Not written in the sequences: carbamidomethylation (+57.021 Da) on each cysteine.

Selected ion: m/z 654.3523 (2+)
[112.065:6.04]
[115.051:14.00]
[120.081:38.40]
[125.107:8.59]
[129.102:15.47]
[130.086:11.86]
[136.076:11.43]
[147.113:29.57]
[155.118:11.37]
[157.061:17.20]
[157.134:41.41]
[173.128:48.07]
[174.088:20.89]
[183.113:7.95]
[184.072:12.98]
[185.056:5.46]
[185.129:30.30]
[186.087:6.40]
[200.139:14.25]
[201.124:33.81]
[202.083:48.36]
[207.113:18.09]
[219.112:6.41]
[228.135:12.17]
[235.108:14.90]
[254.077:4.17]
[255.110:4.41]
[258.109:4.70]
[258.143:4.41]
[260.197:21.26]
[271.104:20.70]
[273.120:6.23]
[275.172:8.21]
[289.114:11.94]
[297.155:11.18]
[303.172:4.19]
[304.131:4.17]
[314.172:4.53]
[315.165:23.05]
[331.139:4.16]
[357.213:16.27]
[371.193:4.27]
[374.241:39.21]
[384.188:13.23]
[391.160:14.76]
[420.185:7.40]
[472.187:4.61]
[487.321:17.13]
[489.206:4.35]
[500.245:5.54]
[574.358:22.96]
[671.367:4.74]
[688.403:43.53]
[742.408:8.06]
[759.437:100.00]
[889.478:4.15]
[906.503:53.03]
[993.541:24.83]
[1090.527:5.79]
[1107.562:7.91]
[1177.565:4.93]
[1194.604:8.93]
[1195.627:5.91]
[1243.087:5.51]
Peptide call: LSNSFANSLNLK
Estimated probability: 99%
Elemental formula: C57H94N16O19
Calculated mass: 1306.6881 Da
Bonds covered: 11 of 11
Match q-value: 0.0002
Precursor neutral mass: 1306.690 Da
Stretches of unproven order: none
What each peak is:
- imm. F, 120.081
- y1-H2O, 129.102
- y1-NH3, 130.086
- y1, 147.113
- a2, 173.128
- SN-CO internal, 174.088
- b2-H2O, 183.113
- SN-H2O internal, 184.072
- AN internal, 186.087
- LN-CO internal, 200.139
- b2, 201.124
- SN internal, 202.083
- SF-CO internal, 207.113
- FA internal, 219.112
- LN internal, 228.135
- SF internal, 235.108
- ANS-H2O internal, 255.110
- y2, 260.197
- SNS-H2O internal, 271.104
- ANS internal, 273.120
- SNS internal, 289.114
- b3-H2O, 297.155
- b3, 315.165
- y3-NH3, 357.213
- y3, 374.241
- b4-H2O, 384.188
- NSFA internal, 420.185
- y4, 487.321
- y5, 574.358
- y6-NH3, 671.367
- y6, 688.403
- y7-NH3, 742.408
- y7, 759.437
- y8-NH3, 889.478
- y8, 906.503
- y9, 993.541
- y10, 1107.562
- y11-NH3, 1177.565
- y11, 1194.604

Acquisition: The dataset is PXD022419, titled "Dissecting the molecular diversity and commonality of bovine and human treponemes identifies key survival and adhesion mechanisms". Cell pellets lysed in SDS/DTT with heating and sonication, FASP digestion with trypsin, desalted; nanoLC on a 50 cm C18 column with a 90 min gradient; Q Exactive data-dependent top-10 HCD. Conditions of this sample: organism: Treponema pedis; material: cell pellet. Digestion was done with trypsin. The instrument was Q Exactive.